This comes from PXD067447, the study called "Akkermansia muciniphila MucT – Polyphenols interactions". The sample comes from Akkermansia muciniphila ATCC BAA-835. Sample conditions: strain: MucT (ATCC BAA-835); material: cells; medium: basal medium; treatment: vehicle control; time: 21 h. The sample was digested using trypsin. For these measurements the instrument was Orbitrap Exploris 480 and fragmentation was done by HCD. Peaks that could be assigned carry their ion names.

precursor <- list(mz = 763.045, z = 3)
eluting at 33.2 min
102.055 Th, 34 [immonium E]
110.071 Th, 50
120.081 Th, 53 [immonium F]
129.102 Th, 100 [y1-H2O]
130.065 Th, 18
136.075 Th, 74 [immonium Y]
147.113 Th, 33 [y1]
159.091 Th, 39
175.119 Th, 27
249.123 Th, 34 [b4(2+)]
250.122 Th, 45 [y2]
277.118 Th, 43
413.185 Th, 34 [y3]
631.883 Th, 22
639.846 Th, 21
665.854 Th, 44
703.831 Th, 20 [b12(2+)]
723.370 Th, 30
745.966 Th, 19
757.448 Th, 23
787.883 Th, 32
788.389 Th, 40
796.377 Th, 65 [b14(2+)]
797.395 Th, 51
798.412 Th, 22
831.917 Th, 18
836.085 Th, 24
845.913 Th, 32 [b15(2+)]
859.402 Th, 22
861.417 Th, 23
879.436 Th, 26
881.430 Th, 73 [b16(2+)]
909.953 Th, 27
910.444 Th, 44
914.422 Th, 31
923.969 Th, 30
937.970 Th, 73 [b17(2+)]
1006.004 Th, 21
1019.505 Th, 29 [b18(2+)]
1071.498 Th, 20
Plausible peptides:
#1 RNPEMFGFGRVDANVALYCK (90%)
PTMs: none
Elemental formula: C101H155N29O28S2
Monoisotopic mass: 2286.1038 Da
Bond coverage: 8 of 19
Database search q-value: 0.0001
From protein: Chaperone protein HtpG (htpG, B2UP42)
Protein positions: 270-289
Stretches of unproven order: R1-E4, M5-D12, A13-N14